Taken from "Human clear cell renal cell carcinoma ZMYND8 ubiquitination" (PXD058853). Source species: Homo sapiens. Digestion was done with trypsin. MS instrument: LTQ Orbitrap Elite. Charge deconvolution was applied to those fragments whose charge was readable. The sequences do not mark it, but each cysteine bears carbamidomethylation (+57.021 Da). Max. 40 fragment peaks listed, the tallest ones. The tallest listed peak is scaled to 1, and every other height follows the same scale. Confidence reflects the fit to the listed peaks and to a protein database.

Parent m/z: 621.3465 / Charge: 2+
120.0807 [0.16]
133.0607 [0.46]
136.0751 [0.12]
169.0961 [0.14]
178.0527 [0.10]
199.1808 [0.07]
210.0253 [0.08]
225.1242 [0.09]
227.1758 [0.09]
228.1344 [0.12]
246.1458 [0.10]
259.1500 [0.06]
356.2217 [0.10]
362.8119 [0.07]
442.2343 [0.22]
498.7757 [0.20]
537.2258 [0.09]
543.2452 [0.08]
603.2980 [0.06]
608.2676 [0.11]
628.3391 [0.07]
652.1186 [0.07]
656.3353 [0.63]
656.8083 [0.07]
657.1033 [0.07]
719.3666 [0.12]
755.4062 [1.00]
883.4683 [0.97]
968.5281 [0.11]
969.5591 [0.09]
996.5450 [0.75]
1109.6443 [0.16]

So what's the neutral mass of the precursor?
The calculation (m/z − 1.00728) × 2 returns 1240.678 Da.

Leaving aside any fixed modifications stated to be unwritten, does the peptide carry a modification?
Negative.

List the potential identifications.
REEQIVQLLN
Confidence: very strong

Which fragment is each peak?
133.0607 = y1 | 199.1808 = int LL-CO | 227.1758 = int LL | 228.1344 = y2-H2O | 246.1458 = y2 | 442.2343 = b7++ | 498.7757 = b8++ | 543.2452 = b4 | 628.3391 = a5 | 656.3353 = b5 | 755.4062 = b6 | 883.4683 = b7 | 996.5450 = b8 | 1109.6443 = b9

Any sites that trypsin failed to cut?
Missed after R1; count 1.